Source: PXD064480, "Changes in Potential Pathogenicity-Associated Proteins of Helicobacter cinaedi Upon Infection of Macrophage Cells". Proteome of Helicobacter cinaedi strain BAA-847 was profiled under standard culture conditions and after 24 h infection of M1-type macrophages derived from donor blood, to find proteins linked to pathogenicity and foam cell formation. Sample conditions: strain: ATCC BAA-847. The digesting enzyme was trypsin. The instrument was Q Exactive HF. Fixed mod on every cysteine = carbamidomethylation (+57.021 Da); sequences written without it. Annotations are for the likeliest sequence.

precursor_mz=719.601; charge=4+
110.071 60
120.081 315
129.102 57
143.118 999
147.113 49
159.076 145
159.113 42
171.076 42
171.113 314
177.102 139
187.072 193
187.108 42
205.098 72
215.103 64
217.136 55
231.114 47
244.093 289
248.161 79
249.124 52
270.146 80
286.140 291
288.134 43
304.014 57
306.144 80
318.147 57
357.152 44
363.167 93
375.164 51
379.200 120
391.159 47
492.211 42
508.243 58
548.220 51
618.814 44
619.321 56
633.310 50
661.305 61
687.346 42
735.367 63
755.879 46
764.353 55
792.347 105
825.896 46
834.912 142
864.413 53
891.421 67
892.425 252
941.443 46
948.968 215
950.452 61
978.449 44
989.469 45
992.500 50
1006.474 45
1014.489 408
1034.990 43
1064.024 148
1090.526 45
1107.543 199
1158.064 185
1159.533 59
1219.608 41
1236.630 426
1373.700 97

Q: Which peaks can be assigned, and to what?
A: 147.113: y(1) +K | 248.161: y(2) +T | 379.200: y(3) +M | 508.243: y(4) +E | 735.367: y(6) +NL | 864.413: y(7) +E | 992.500: y(8) +K | 1236.630: y(10) +PF | 618.814: y(10)++ | 1373.700: y(11) +H | 687.346: y(11)++ | 755.879: y(12)++ +H | 834.912: y(14)++ +AS | 892.425: y(15)++ +D | 948.968: y(16)++ +I | 1014.489: y(17)++ +M | 1064.024: y(18)++ +V | 1107.543: y(19)++ +S | 1158.064: y(20)++ +T | 171.113: b(2) +AV | 286.140: b(3) +D | 129.102: y(1)-H2O | 1219.608: y(10)-NH3 | 143.118: a(2) | 159.076: int AS | 159.113: int SV-CO | 177.102: int GF-CO | 187.072: int DA | 187.108: int SV | 205.098: int GF | 215.103: int VD | 231.114: int FT-H2O | 244.093: int EN | 249.124: int FT | 288.134: int GFT-H2O | 306.144: int GFT | 318.147: int SVM | 391.159: int DAGF | 110.071: immonium H | 120.081: immonium F | 619.321: y(10)++ M+1

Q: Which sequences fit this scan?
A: AVDAGFTSVMIDASHHPFKENLEMTK [99%]

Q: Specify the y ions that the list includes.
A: y1, y2, y3, y4, y6, y7, y8, y10, y11, y12, y14, y15, y16, y17, y18, y19 and y20.

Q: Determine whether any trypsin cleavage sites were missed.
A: Missed sites: 1, after K19.

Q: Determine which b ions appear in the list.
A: b2 and b3.

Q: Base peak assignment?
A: The ion a(2) accounts for m/z 143.118: the first 2 residues (AV), charge 1+, minus CO.